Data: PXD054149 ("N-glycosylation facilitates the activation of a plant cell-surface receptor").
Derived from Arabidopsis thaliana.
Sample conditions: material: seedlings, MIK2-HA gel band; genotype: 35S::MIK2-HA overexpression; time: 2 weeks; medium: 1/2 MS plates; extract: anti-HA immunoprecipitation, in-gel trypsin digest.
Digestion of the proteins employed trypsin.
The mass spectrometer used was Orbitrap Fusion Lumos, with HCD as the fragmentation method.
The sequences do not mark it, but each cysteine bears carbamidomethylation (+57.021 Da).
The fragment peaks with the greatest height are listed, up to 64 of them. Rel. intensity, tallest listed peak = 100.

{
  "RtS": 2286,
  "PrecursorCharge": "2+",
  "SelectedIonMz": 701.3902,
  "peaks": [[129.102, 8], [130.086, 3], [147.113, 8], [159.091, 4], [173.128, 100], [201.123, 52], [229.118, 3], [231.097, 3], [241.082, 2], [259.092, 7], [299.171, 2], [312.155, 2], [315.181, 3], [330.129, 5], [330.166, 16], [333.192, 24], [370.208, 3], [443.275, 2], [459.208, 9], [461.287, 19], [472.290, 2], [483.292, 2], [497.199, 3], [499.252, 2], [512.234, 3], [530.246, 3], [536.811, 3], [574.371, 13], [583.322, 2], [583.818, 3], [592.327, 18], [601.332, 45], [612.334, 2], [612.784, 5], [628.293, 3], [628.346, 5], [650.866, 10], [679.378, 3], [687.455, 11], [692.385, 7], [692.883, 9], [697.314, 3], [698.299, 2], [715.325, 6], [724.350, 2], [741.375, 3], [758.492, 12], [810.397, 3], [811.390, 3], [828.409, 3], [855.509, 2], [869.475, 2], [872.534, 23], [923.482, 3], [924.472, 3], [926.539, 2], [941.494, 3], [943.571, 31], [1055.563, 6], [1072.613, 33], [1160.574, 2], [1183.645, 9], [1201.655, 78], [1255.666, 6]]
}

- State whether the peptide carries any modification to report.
  The answer is no.

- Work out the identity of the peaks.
  y1: 147.11
y2: 333.19
y3: 461.29
y4: 574.37
y5: 687.46
y6: 758.49
y7: 872.53
y8: 943.57
y8++: 472.29
y9: 1072.61
y9++: 536.81
y10: 1201.66
y10++: 601.33
y11++: 650.87
b2: 201.12
b3: 330.17
b4: 459.21
b5: 530.25
b7: 715.33
b8: 828.41
b9: 941.49
b11: 1255.67
y1-H2O: 129.10
y1-NH3: 130.09
y2-H2O: 315.18
y3-H2O: 443.28
y7-NH3: 855.51
y8-NH3: 926.54
y10-H2O: 1183.65
y10-H2O++: 592.33
b3-H2O: 312.16
b5-H2O: 512.23
b7-H2O: 697.31
b7-NH3: 698.30
b8-H2O: 810.40
b8-NH3: 811.39
b9-H2O: 923.48
b9-NH3: 924.47
a2: 173.13
precursor-H2O++: 692.39
precursor-NH3++: 692.88
int(VE): 229.12
int(EE-CO): 231.10
int(EE-H2O): 241.08
int(EE): 259.09
int(NAL): 299.17
int(EEA): 330.13
int(ANAL): 370.21
immonium W: 159.09

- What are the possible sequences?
  TVEEANALLKWK
Estimated probability: 99%
Other possibilities: none in contention

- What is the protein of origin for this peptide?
  MDIS1-interacting receptor like kinase 2 (MIK2, Q8VZG8), residues 47 to 58 (not unique: other genes encoding it, 4).

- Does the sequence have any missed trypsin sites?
  1 in total, after K10.

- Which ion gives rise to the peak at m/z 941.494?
  m/z 941.494 corresponds to b9, i.e. the first 9 residues (TVEEANALL), charge 1+.

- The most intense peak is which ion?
  At m/z 173.128: a2, corresponding to the first 2 residues (TV), charge 1+, minus CO.